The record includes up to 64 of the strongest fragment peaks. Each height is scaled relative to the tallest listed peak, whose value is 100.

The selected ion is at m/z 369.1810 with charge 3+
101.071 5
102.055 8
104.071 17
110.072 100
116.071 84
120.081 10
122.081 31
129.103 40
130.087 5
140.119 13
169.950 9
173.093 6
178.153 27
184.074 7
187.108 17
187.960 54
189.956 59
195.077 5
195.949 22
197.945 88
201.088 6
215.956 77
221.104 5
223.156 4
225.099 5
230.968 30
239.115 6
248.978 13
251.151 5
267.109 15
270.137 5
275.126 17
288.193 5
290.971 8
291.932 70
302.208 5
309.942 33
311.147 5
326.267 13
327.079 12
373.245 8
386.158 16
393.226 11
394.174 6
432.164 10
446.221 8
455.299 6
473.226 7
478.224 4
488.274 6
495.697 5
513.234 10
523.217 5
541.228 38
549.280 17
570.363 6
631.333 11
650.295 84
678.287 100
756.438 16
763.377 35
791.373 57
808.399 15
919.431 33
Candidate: HEHHHLQAP
Match probability: 0.99
Mods: none
Chemical formula: C48H68N18O13
Monoisotopic mass: 1104.5213 Da
Precursor mass error: -0.1 ppm
Explained intensity: 42%
Protein match: C1GALT1-specific chaperone 1 (C1GALT1C1, Q96EU7)
Protein's organism: Homo sapiens
Observed mass: 1104.521 Da
Interpreted peaks:
- 116.071: y1
- 187.108: y2
- 267.109: b2
- 541.228: b4
- 678.287: b5
- 791.373: b6
- 919.431: b7
- 386.158: b3-H2O
- 523.217: b4-H2O
- 239.115: a2
- 513.234: a4
- 650.295: a5
- 763.377: a6
- 101.071: Imm-Q
- 102.055: Imm-E
- 110.072: Imm-H

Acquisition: The sample material stems from Homo sapiens. Sample conditions: strain: HCT116; material: colon cancer cells. The samples were not digested with a protease. What were the spectra measured on? Orbitrap Fusion Lumos.